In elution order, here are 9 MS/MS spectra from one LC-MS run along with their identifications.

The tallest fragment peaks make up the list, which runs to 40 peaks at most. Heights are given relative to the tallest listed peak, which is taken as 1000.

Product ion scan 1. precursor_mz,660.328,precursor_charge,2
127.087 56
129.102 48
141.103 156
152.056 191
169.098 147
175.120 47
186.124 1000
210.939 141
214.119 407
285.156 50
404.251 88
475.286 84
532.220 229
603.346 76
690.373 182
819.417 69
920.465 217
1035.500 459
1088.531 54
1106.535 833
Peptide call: NVADTESGAATGVK (prob. 0.99)
Molecular formula: C53H90N16O23; From protein: Transcriptional regulator, GntR family (BruAb2_0419, Q578T8); Organism: Brucella abortus
Annotated peaks: 186.124 a2; 1106.535 y12; 1035.500 y11; 214.119 b2; 920.465 y10; 690.373 y8; 404.251 y4; 475.286 y5; 603.346 y7; 819.417 y9; 1088.531 y12-H2O; 285.156 b3; 129.102 y1-H2O

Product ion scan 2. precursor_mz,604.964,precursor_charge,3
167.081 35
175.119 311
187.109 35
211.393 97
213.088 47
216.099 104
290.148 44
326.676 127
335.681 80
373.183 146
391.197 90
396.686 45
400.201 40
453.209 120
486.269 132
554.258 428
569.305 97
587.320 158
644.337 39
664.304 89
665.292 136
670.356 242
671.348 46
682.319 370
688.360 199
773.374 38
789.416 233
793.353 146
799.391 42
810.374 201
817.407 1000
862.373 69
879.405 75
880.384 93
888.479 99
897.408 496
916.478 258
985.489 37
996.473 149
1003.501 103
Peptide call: RTDLTTEVSQQTYDR (prob. 0.99)
Molecular formula: C74H121N23O30; From protein: Protein HflC (hflC, Q57CB2); Organism: Brucella abortus
Annotated peaks: 817.407 b7; 897.408 y7; 554.258 y4; 682.319 y5; 175.119 y1; 916.478 b8; 670.356 b6-H2O; 789.416 a7; 810.374 y6; 688.360 b6; 587.320 b5; 996.473 y8; 793.353 y6-NH3; 373.183 b3; 665.292 y5-NH3; 486.269 b4; 453.209 y3; 216.099 internal-SQ; 1003.501 b9; 888.479 a8; 569.305 b5-H2O; 880.384 y7-NH3; 664.304 y11²⁺; 335.681 b6-H2O²⁺; 879.405 y7-H2O; 671.348 b6-NH3; 396.686 y6-H2O²⁺; 290.148 y2; 799.391 b7-H2O; 400.201 b7-H2O²⁺; 985.489 b9-H2O; 187.109 internal-VS

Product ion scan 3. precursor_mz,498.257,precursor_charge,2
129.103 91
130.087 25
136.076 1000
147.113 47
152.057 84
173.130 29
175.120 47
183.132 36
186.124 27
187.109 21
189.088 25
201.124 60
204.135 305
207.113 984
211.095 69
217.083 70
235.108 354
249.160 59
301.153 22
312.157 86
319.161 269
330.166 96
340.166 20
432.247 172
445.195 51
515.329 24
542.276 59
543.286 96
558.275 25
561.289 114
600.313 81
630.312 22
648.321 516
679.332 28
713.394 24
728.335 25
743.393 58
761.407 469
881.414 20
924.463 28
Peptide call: AYLSEIDGK (prob. 0.99)
Molecular formula: C44H70N10O16; From protein: DhaL domain-containing protein (BruAb1_1615, Q57BP8); Organism: Brucella abortus
Annotated peaks: 136.076 Imm-Y; 207.113 a2; 648.321 y6; 761.407 y7; 235.108 b2; 204.135 y2; 319.161 y3; 432.247 y4; 561.289 y5; 330.166 internal-LSE; 129.103 y1-H2O; 312.157 internal-LSE-H2O; 217.083 internal-SE; 201.124 internal-LS; 743.393 y7-H2O; 445.195 internal-SEID; 147.113 y1; 173.130 internal-LS-CO; 924.463 y8; 186.124 y2-H2O; 189.088 internal-SE-CO; 130.087 y1-NH3; 630.312 y6-H2O; 301.153 y3-H2O; 187.109 y2-NH3

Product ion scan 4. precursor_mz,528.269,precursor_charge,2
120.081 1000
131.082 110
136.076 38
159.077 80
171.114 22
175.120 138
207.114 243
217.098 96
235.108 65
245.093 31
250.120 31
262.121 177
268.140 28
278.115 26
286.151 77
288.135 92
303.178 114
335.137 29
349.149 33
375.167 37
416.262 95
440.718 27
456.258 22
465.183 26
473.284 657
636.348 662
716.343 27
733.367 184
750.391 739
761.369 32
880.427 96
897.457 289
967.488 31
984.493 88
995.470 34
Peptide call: ASFNYGLQR (prob. 0.99)
Molecular formula: C47H70N14O14; From protein: Isocitrate dehydrogenase [NADP] (BruAb1_1204, Q57CU2); Organism: Brucella abortus
Annotated peaks: 120.081 Imm-F; 750.391 y6; 636.348 y5; 473.284 y4; 897.457 y7; 207.114 internal-SF-CO; 733.367 y6-NH3; 262.121 internal-FN; 175.120 y1; 303.178 y2; 131.082 a2; 217.098 internal-SF-H2O; 880.427 y7-NH3; 416.262 y3; 288.135 b3-H2O; 984.493 y8; 159.077 b2; 286.151 y2-NH3; 235.108 internal-SF; 136.076 Imm-Y; 349.149 internal-SFN; 250.120 internal-NY-CO; 335.137 internal-NYG; 440.718 y7-NH3²⁺; 278.115 internal-NY; 171.114 internal-GL; 456.258 y4-NH3

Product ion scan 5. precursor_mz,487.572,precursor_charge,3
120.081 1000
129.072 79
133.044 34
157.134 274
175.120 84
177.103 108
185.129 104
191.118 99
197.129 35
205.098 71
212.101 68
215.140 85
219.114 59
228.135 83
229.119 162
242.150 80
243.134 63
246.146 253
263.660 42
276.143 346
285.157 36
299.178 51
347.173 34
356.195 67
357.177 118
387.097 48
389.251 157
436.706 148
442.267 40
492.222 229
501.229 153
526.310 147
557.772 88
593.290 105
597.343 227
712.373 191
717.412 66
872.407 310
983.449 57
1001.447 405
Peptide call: AGFAIEC[Carbamidomethyl]DAHLTR (prob. 0.99)
Molecular formula: C62H97N19O20S; From protein: Glycerophosphoryl diester phosphodiesterase family protein (BruAb1_1172, Q57CX3); Organism: Brucella abortus
Annotated peaks: 120.081 Imm-F; 1001.447 y8; 872.407 y7; 157.134 internal-AI-CO; 492.222 y8-H2O²⁺; 597.343 y5; 712.373 y6; 389.251 y3; 501.229 y8²⁺; 436.706 y7²⁺; 526.310 y4; 177.103 internal-GF-CO; 593.290 y10²⁺; 185.129 internal-AI; 191.118 internal-FA-CO; 557.772 y9²⁺; 215.140 internal-LT; 175.120 y1; 205.098 internal-GF; 243.134 internal-IE; 219.114 internal-FA; 983.449 y8-H2O; 299.178 y5²⁺; 263.660 y4²⁺; 197.129 internal-LT-H2O; 133.044 Imm-C(cam); 347.173 b4

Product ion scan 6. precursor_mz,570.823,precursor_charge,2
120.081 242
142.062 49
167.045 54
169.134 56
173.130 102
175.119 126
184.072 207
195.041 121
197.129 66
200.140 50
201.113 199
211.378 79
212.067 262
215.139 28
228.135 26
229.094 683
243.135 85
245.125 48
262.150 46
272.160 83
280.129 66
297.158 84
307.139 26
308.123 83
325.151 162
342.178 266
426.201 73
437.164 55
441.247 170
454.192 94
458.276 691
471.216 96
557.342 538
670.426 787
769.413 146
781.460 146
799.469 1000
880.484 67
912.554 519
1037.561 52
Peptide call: NNLEIVPVSR (prob. 0.99)
Molecular formula: C49H85N15O16; From protein: Lon protease (lon, P0C113); Organism: Brucella abortus
Annotated peaks: 799.469 y7; 670.426 y6; 458.276 y4; 229.094 b2; 557.342 y5; 912.554 y8; 342.178 b3; 212.067 b2-NH3; 441.247 y4-NH3; 325.151 b3-NH3; 781.460 y7-H2O; 175.119 y1; 471.216 b4; 454.192 b4-NH3; 243.135 internal-LE; 197.129 internal-VP; 169.134 internal-VP-CO; 200.140 internal-NL-CO; 245.125 y2-NH3; 262.150 y2; 215.139 internal-LE-CO; 228.135 internal-NL

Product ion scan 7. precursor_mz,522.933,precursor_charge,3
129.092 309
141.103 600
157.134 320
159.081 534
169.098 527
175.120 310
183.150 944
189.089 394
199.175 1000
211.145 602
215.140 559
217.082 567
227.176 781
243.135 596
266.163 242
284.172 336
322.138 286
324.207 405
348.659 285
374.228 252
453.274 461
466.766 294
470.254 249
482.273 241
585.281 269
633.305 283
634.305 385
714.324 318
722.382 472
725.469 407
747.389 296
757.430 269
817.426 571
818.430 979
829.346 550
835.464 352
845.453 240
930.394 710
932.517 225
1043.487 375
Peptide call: APILEITDEDWHK (prob. 0.99)
Molecular formula: C71H107N17O23; From protein: Oxidoreductase, short-chain dehydrogenase/reductase family (BruAb1_0734, Q57E26); Organism: Brucella abortus
Annotated peaks: 930.394 y7; 141.103 a2; 829.346 y6; 169.098 b2; 453.274 internal-PILE; 634.305 y10-H2O²⁺; 1043.487 y8; 835.464 b8-H2O; 284.172 y2; 714.324 y5; 348.659 y5-H2O²⁺; 585.281 y4; 470.254 y3; 266.163 y2-H2O

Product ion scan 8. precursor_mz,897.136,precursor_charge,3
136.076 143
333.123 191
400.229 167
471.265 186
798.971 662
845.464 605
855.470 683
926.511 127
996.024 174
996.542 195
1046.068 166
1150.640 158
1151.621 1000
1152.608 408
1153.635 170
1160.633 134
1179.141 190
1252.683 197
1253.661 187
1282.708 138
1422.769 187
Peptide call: M[Oxidation]GQGPLVFNLGHGITPQAPIENVQR (prob. 0.90)
Molecular formula: C118H189N35O35S; From protein: Uroporphyrinogen decarboxylase (hemE, Q57AJ2); Organism: Brucella abortus
Annotated peaks: 1151.621 y10; 855.470 y7; 1252.683 y11; 333.123 b3; 1179.141 y22²⁺; 1422.769 y13; 996.024 y18²⁺; 1150.640 y21²⁺; 926.511 y8

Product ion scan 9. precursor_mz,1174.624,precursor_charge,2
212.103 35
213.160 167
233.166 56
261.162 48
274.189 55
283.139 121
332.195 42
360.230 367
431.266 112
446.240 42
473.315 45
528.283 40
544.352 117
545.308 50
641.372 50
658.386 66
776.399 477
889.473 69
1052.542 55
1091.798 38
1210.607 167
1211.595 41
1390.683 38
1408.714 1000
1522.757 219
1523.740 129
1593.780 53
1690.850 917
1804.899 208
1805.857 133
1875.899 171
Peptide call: IVFIANPANPTGTYLPFEEVR (prob. 0.99)
Molecular formula: C110H166N26O31; From protein: Histidinol-phosphate aminotransferase (hisC, Q57AR7); Organism: Brucella abortus
Annotated peaks: 1408.714 y12; 1690.850 y15; 776.399 y6; 360.230 b3; 1522.757 y13; 1804.899 y16; 1875.899 y17; 213.160 b2; 1210.607 y10; 283.139 internal-ANP; 544.352 b5; 431.266 internal-VFIA; 889.473 y7; 658.386 b6; 233.166 internal-FI-CO; 1052.542 y8; 274.189 y2; 1593.780 y14; 641.372 b6-NH3; 261.162 internal-FI; 473.315 b4; 332.195 internal-FIA; 446.240 internal-FIAN; 1390.683 y12-H2O; 212.103 internal-NP

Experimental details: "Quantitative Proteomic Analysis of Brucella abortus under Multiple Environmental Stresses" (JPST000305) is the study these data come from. The specimen is from Brucella abortus. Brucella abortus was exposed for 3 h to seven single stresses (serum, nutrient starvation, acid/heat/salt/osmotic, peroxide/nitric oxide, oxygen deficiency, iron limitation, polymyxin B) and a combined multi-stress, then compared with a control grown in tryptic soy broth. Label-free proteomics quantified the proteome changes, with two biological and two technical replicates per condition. The sample: strain: 104-M; material: cells. Protein cleavage by trypsin. These spectra were measured on Q Exactive.